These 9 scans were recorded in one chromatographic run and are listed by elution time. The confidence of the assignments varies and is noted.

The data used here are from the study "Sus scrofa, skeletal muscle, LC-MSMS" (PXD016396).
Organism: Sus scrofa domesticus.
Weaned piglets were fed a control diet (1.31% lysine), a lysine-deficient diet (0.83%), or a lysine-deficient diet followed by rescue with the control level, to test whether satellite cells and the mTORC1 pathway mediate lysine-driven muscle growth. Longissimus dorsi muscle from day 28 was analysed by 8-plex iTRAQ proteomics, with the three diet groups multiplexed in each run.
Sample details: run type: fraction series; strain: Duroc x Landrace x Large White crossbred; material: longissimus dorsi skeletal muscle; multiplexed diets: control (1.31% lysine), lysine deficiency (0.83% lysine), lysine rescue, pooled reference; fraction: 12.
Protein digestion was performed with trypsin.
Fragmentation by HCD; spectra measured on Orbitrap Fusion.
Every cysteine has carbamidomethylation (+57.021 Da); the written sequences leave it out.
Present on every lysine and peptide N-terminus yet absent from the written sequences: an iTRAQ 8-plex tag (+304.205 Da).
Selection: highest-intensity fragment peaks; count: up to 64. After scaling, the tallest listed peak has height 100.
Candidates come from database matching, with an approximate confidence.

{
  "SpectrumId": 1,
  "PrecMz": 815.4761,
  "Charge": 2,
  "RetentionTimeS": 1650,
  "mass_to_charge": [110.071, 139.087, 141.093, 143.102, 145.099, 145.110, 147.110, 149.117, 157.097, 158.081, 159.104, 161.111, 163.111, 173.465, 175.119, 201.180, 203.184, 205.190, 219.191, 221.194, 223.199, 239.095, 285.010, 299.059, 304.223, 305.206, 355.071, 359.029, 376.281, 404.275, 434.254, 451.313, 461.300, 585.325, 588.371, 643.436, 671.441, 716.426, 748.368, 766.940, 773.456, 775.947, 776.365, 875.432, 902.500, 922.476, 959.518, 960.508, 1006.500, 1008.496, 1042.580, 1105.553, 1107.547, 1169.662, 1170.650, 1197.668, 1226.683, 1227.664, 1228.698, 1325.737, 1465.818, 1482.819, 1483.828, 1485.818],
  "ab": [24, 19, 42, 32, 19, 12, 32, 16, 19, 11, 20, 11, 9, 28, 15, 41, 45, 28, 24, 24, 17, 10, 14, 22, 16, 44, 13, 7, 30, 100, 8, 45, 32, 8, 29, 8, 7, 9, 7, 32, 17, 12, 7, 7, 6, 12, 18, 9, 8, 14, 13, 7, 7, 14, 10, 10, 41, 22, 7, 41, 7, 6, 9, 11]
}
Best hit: VGPLGEGGAHK
Assignment confidence: confident
Calculated mass: 1628.9460 Da; Bonds covered: 8 of 10; Species: Sus scrofa; Residues whose order the peaks leave open: P3-L4, G8-A9
Ions assigned: 110.071 imm. H; 376.281 a1; 404.275 b1; 451.313 y1; 461.300 b2; 585.325 y9++; 588.371 y2; 671.441 b4; 716.426 y4; 773.456 y5; 902.500 y6; 959.518 y7; 1042.580 b9; 1169.662 y9; 1226.683 y10

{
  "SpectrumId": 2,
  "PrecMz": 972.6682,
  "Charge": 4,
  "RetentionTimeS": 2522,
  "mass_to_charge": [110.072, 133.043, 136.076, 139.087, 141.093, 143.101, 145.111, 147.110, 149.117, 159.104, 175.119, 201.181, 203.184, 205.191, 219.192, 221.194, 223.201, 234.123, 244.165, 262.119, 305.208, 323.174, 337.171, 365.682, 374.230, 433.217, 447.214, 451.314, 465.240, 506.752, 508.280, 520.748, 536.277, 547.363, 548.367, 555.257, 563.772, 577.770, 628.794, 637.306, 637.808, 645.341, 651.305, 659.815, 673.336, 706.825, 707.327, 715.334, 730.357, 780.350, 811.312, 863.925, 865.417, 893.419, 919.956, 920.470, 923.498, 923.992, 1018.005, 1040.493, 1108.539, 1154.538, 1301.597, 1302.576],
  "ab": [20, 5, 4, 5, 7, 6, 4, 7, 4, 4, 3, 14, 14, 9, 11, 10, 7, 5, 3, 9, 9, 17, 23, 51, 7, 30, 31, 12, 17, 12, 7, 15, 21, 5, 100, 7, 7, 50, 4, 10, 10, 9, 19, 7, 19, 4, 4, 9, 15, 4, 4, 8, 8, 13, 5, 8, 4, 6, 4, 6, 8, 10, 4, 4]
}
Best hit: CAHGYFNFQEGGCTACDCSHLGNNCDPK isolated at M+3
Assignment confidence: probable
Calculated mass: 3883.6479 Da; Bonds covered: 12 of 27; Residues whose order the peaks leave open: E10-L21, G22-D26
Ions assigned: 110.072 imm. H; 133.043 imm. C(cam); 136.076 imm. Y; 234.123 int. FN-CO; 262.119 int. FN; 337.171 b3++; 365.682 b4++; 447.214 b5++; 451.314 y1; 465.240 b1; 508.280 a2; 520.748 b6++; 536.277 b2; 548.367 y2; 577.770 b7++; 645.341 a3; 651.305 b8++; 673.336 b3; 706.825 b9-NH3++; 707.327 b9-NH3++ M+1; 715.334 b9++; 730.357 b4; 893.419 b5; 1040.493 b6; 1108.539 y7; 1154.538 b7; 1301.597 b8

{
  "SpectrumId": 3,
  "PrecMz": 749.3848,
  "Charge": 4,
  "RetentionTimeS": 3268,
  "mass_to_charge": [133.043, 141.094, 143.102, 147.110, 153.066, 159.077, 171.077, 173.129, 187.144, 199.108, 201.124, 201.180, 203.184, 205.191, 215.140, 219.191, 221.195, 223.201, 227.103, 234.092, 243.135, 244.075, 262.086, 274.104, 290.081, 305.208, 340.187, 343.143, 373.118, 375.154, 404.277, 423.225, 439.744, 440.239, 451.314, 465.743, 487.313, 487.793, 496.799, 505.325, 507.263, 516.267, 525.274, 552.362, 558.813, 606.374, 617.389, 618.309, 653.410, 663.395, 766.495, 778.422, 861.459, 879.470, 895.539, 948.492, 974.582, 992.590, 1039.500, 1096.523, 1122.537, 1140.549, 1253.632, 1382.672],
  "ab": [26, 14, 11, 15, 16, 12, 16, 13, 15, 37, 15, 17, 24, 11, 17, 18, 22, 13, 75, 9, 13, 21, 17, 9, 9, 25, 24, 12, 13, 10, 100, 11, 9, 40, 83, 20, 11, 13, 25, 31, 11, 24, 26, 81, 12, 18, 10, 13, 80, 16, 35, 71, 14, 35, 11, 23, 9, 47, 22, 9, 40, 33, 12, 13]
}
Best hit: VTTGDTCTLECTVTGTPELTTK isolated at M+1
Assignment confidence: confident
Calculated mass: 2992.5194 Da; Bonds covered: 16 of 21; Species: Sus scrofa; Residues whose order the peaks leave open: C11-T16
Ions assigned: 133.043 imm. C(cam); 159.077 int. TG; 173.129 int. TV-CO; 187.144 int. TL-CO; 199.108 int. TP; 201.124 int. TV; 215.140 int. TL; 227.103 int. PE; 234.092 int. TC-CO; 243.135 int. LE; 244.075 int. TC-H2O; 262.086 int. TC; 274.104 int. TGD; 290.081 int. EC; 340.187 int. PEL; 404.277 b1; 451.314 y1; 487.313 b2-H2O; 487.793 y6-H2O++; 496.799 y6++; 505.325 b2; 552.362 y2; 606.374 b3; 653.410 y3; 663.395 b4; 766.495 y4; 778.422 b5; 861.459 b6-H2O; 879.470 b6; 895.539 y5; 974.582 y6-H2O; 992.590 y6; 1039.500 b7; 1122.537 b8-H2O; 1140.549 b8; 1253.632 b9; 1382.672 b10

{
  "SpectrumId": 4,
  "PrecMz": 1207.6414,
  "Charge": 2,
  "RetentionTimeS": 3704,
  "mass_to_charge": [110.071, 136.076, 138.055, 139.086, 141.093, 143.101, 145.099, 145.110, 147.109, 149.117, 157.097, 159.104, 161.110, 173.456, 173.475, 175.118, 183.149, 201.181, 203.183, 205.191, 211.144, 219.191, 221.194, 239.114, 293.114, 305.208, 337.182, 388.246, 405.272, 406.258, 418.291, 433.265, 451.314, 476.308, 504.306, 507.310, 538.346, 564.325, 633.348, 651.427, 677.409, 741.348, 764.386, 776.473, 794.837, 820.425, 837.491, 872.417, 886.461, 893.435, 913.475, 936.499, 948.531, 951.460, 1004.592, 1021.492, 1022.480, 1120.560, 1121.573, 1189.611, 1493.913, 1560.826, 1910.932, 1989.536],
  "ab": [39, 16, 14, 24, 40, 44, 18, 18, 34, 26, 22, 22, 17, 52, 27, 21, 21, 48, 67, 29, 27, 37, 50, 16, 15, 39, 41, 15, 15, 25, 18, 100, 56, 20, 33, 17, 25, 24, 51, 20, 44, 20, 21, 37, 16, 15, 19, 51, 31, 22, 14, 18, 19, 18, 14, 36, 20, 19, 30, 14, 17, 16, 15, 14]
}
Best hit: QAEMEGAVQSIQGELSK isolated at M+1
Assignment confidence: probable
Calculated mass: 2412.2780 Da; Bonds covered: 11 of 16; Residues whose order the peaks leave open: G6-A7, Q9-Q12, G13-E14
Ions assigned: 305.208 tag ion; 405.272 a1; 433.265 b1; 451.314 y1; 476.308 a2; 504.306 b2; 538.346 y2; 633.348 b3; 651.427 y3; 764.386 b4; 837.491 y5; 893.435 b5; 948.531 y6-NH3; 1021.492 b7; 1120.560 b8; 1121.573 b8 M+1

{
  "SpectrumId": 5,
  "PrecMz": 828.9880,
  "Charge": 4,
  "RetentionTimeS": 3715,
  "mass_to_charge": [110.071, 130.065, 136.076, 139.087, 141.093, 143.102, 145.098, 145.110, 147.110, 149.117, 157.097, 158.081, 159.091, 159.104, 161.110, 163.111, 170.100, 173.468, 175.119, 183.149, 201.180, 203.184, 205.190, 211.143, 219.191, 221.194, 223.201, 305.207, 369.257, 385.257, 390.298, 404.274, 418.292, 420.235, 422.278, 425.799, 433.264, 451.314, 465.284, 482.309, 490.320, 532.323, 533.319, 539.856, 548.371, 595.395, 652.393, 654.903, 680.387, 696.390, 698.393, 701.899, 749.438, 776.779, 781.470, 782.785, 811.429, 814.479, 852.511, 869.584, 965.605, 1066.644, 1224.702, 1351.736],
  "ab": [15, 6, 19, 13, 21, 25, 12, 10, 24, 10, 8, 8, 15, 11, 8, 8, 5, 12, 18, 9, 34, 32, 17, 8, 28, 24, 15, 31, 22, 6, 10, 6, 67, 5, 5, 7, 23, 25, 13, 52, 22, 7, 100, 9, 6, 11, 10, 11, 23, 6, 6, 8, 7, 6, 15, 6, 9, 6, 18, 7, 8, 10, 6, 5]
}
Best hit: KLEVTEMTKNSATLAWLPPLR isolated at M+2
Assignment confidence: probable
Calculated mass: 3309.9251 Da; Bonds covered: 14 of 20; Residues whose order the peaks leave open: T5-E6, M7-N10, S11-A12, P19-L20
Ions assigned: 159.091 imm. W; 175.119 y1; 369.257 b1++; 385.257 y3; 425.799 b2++; 465.284 y4-NH3; 482.309 y4; 490.320 b3++; 539.856 b4++; 595.395 y5; 654.903 b6++; 781.470 y6; 782.785 b13+++; 852.511 y7; 965.605 y8; 1066.644 y9; 1224.702 y11

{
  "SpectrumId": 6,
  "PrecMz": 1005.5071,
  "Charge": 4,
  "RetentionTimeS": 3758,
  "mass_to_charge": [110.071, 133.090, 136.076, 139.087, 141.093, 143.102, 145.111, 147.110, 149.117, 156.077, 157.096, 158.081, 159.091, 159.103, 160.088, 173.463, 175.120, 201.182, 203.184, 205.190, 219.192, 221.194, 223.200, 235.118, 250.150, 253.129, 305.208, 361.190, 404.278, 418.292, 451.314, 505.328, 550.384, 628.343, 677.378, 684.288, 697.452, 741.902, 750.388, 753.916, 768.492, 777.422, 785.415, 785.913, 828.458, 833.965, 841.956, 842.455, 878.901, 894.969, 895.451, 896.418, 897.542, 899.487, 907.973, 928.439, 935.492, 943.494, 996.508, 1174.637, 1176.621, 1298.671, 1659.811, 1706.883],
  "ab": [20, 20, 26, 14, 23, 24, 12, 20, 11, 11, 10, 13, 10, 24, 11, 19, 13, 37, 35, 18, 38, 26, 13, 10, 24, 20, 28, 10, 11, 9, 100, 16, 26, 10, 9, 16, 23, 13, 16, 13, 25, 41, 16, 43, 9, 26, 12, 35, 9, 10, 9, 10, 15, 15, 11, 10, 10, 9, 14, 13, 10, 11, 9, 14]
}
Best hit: LTEDEVEKLM(ox)AGQEDSNGCINYEAFVK isolated at M+1
Assignment confidence: possible
Other possibilities: LTEDEVEKLM(ox)AGQEDSN(deam)GCINYEAFVK [unlikely]
Deamidation and a 13C precursor both add about 1 Da.
Ions assigned (top candidate): 136.076 imm. Y; 418.292 b1; 451.314 y1; 550.384 y2; 697.452 y3; 768.492 y4; 897.542 y5; 1174.637 y7

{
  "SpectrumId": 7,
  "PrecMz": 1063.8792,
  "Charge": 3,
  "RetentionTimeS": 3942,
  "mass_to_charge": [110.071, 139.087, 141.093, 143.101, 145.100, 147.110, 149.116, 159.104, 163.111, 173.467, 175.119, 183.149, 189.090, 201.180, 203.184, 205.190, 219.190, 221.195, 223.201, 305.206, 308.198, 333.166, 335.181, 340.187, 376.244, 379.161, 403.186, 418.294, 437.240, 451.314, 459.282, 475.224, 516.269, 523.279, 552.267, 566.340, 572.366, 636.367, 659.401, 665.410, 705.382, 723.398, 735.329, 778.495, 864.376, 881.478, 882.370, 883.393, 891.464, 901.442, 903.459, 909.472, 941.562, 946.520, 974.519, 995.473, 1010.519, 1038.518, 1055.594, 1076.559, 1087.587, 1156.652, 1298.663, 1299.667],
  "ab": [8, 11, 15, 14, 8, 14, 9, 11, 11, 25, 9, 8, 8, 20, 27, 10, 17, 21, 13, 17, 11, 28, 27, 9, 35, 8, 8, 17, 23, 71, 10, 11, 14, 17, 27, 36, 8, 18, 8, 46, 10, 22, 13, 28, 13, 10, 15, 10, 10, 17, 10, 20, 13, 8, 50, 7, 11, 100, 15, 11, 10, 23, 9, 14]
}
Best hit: AM(ox)LSWEPPLEDGGSEITNYIVDK isolated at M+1
Assignment confidence: confident
Calculated mass: 3187.6209 Da; Bonds covered: 13 of 22; Residues whose order the peaks leave open: P7-I16
Ions assigned: 340.187 int. PLE; 376.244 b1; 379.161 int. TNY; 437.240 int. EPPL; 451.314 y1; 459.282 b2-CH4SO; 523.279 b2; 552.267 int. PPLED; 566.340 y2; 572.366 b3-CH4SO; 636.367 b3; 659.401 b4-CH4SO; 665.410 y3; 705.382 b4-H2O; 723.398 b4; 778.495 y4; 881.478 a5; 891.464 b5-H2O; 909.472 b5; 941.562 y5; 974.519 b6-CH4SO; 1010.519 a6; 1038.518 b6; 1055.594 y6; 1156.652 y7

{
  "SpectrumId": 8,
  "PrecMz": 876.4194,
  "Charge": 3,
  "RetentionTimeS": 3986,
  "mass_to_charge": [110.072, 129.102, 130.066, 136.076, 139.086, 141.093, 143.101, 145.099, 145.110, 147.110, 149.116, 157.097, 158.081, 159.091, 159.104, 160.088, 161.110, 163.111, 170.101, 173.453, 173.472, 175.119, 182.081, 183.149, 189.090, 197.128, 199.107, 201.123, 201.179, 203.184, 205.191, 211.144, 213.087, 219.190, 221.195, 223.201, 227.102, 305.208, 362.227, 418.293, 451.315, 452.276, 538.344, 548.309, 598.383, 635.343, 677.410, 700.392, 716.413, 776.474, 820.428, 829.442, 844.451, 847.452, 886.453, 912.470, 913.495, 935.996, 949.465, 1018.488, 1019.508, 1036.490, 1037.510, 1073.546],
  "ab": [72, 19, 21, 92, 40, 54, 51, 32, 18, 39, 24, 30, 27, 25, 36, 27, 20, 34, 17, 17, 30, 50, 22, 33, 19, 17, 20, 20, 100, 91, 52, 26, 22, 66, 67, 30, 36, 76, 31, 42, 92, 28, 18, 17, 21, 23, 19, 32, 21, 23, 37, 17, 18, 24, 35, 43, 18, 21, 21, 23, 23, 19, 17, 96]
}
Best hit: GWSGQESLSDSDPEMWELLR isolated at M+1
Assignment confidence: probable
Calculated mass: 2625.2324 Da; Bonds covered: 9 of 19; Residues whose order the peaks leave open: G1-W2, G4-Q5, L8-D12, P13-E14, W16-L19
Ions assigned: 159.091 imm. W; 175.119 y1; 548.309 b2; 635.343 b3; 716.413 y5; 820.428 b5; 829.442 y6-H2O; 847.452 y6; 949.465 b6; 1018.488 b7-H2O; 1036.490 b7; 1073.546 y8

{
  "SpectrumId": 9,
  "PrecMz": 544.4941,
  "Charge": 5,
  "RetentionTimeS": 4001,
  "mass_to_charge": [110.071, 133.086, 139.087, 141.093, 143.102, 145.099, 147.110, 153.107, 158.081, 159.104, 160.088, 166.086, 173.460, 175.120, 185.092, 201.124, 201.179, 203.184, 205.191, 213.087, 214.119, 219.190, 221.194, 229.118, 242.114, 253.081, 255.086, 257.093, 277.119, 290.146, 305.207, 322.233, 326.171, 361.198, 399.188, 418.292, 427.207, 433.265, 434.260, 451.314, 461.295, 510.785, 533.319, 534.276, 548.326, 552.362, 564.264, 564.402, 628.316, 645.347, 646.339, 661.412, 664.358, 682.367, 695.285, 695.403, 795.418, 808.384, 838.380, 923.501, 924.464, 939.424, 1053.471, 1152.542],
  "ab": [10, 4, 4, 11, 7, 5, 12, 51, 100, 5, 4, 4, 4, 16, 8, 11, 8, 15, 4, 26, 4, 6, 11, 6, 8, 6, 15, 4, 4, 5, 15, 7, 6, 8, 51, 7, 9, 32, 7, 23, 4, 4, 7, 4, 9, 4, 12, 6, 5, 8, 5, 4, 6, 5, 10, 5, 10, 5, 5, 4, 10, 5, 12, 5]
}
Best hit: QPDLFKDIVNMLMHHDR isolated at M+1
Assignment confidence: confident
Calculated mass: 2716.4403 Da; Bonds covered: 10 of 16; Residues whose order the peaks leave open: P2-D3, L4-I8, L12-M13
Ions assigned: 110.071 imm. H; 175.120 y1; 290.146 y2; 427.207 y3; 433.265 b1; 564.264 y4; 628.316 b3-NH3; 645.347 b3; 808.384 y6; 939.424 y7; 1053.471 y8; 1152.542 y9